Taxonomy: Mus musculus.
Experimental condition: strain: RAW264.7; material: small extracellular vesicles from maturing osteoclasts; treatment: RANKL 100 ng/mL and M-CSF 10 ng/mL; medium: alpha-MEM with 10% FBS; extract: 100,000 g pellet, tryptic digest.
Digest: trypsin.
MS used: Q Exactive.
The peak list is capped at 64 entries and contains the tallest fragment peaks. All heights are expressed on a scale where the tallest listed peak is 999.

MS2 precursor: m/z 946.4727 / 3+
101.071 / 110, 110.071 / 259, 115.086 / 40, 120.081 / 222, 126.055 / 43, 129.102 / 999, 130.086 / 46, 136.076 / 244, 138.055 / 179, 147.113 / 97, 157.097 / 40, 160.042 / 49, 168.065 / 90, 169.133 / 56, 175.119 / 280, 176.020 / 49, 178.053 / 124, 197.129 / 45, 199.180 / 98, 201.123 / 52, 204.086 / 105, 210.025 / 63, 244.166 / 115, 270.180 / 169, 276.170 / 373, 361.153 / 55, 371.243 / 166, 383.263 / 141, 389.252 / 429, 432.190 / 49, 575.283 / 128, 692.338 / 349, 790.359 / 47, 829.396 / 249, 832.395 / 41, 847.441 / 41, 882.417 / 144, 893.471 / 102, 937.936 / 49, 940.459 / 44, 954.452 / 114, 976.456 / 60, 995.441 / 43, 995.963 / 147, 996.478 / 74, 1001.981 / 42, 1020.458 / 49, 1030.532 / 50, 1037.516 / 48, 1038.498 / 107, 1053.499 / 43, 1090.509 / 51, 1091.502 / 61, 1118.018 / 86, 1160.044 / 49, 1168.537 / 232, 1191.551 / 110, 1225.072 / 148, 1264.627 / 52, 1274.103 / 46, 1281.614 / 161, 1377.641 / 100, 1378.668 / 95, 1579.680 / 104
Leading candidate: FKLITEDVQGKNC(cam)LTNFHGMDLTR
Posterior probability: 0.99
Lower-ranked matches: none close
Explained intensity: 47%
Bond coverage: 15 of 23
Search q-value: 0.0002
Residues the ladder does not order: F1-K2, V8-Q9, G10-L14, G19-D21
Interpreted peaks: 101.071 immonium Q; 110.071 immonium H; 120.081 immonium F; 175.119 y1; 276.170 b2; 371.243 b3-H2O; 389.252 b3; 692.338 y6; 829.396 y7; 847.441 b7; 882.417 y15^2; 937.936 y16-NH3^2; 940.459 precursor-H2O^3; 976.456 y8; 995.963 y17^2; 1053.499 y18^2; 1090.509 y9; 1118.018 y19^2; 1160.044 y20-NH3^2; 1168.537 y20^2; 1191.551 y10; 1225.072 b21^2; 1281.614 b22^2